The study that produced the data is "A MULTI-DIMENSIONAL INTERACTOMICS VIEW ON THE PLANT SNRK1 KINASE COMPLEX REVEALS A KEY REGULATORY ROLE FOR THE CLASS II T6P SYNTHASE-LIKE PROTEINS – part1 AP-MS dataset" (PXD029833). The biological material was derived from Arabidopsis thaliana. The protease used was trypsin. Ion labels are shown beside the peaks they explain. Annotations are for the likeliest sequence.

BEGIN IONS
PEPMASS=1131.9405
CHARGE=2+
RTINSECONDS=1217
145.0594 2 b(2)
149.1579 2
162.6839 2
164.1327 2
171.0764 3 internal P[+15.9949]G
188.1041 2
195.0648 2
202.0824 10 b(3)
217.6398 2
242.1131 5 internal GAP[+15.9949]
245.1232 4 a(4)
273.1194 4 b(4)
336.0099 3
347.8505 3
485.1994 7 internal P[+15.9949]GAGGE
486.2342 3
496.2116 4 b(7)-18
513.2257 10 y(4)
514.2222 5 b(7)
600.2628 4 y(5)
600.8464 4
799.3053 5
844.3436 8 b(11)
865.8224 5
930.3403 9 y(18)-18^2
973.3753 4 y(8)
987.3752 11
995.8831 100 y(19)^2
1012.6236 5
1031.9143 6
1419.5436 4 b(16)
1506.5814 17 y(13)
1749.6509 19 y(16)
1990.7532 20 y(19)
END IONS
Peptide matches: {"SGGAP[+15.9949]GAGGESSTEEEDESHDEL": "40%"}
Neutral mass: 2261.866 Da